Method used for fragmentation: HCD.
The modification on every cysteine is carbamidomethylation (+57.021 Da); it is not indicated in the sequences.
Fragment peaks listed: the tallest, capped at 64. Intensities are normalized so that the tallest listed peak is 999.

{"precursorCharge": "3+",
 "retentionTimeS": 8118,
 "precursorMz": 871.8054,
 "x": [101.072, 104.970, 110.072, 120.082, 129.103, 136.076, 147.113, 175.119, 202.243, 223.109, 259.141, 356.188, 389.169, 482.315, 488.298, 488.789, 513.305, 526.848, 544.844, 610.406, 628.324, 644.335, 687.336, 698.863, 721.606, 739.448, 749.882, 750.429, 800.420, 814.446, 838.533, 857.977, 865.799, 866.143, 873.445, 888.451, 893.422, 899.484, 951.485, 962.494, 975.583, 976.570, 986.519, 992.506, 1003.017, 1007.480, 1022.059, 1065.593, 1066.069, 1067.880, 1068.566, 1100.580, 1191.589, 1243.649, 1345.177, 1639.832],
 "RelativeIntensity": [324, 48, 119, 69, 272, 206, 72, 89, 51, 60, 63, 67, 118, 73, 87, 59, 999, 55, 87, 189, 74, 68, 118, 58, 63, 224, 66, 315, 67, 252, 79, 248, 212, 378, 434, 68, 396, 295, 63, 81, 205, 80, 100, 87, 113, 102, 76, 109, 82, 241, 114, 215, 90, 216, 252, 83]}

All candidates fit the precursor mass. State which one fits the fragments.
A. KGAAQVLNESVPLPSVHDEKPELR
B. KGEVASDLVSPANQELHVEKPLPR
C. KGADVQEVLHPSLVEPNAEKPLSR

Option: B; peptide: KGEVASDLVSPANQELHVEKPLPR. The b and y ions that match come to 2 for A, 15 for B and 1 for C.

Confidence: 99%
Peak labels: 101.072 imm Q; 110.072 imm H; 175.119 y1; 482.315 y4; 488.298 y8^2+; 610.406 y5; 687.336 b7; 698.863 b14^2+; 739.448 y6; 800.420 b8; 814.446 y14^2+; 857.977 y15^2+; 865.799 p-H2O^3+; 866.143 p-NH3^3+; 888.451 b17^2+; 899.484 b9; 975.583 y8; 986.519 b10; 1100.580 y20^2+